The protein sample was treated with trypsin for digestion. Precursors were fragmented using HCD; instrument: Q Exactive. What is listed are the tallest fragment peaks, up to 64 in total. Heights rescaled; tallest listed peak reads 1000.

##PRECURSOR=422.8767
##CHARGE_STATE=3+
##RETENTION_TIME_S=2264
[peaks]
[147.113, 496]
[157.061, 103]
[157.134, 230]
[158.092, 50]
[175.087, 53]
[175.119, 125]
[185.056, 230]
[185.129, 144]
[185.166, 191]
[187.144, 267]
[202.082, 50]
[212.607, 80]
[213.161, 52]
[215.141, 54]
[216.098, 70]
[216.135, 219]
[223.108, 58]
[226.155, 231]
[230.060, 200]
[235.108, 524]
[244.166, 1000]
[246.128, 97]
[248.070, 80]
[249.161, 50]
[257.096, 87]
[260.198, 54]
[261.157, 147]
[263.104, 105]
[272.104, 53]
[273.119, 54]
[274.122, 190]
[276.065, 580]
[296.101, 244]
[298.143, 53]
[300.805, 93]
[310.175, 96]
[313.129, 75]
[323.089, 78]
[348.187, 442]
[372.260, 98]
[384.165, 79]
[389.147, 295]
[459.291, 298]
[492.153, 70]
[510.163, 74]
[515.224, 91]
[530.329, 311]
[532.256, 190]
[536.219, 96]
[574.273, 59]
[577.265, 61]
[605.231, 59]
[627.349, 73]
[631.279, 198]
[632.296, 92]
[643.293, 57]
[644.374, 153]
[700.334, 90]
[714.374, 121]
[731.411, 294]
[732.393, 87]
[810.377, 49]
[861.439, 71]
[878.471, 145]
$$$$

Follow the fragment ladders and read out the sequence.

A neutral mass of 1265.608 Da follows from the precursor at m/z 422.8767 with charge 3+.

y-ion ladder, read starting at the C-terminus, from H2O plus a proton (19.018):
y1 147.113: +128.095 = K
y2 244.166: +97.053 = P
y3 372.260: +128.094 = K
y4 459.291: +87.031 = S
y5 530.329: +71.038 = A
y6 644.374: +114.045 = N
y7 731.411: +87.037 = S
y8 878.471: +147.060 = F
Beyond the last y ion, up to the whole peptide (MH+): 388.14 = a gap, left open

Here is the b series, read from the N-terminus and starting from a proton (1.007):
b2 274.122: +273.115 = a gap consistent with C(+57.02) + L/I, or S + W
b3 389.147: +115.025 = D
b4 536.219: +147.072 = F

From these steps alone: <gap 273.115>DFSNASKPK.

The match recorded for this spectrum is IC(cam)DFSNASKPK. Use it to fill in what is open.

273.115 Da is IC(cam), whose residues add up to 273.115.
Peptide mass: 1265.607 Da (calculated).

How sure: secure, 99%
Ion assignments: 244.166: y2 | 147.113: y1 | 530.329: y5 | 459.291: y4 | 389.147: b3 | 731.411: y7 | 226.155: y2-H2O | 274.122: b2 | 644.374: y6 | 878.471: y8 | 714.374: y7-NH3 | 372.260: y3 | 246.128: a2 | 536.219: b4 | 510.163: int. C(cam)DFS | 627.349: y6-NH3 | 861.439: y8-NH3 | 577.265: y10^2 | 605.231: b5-H2O | 273.119: int. SNA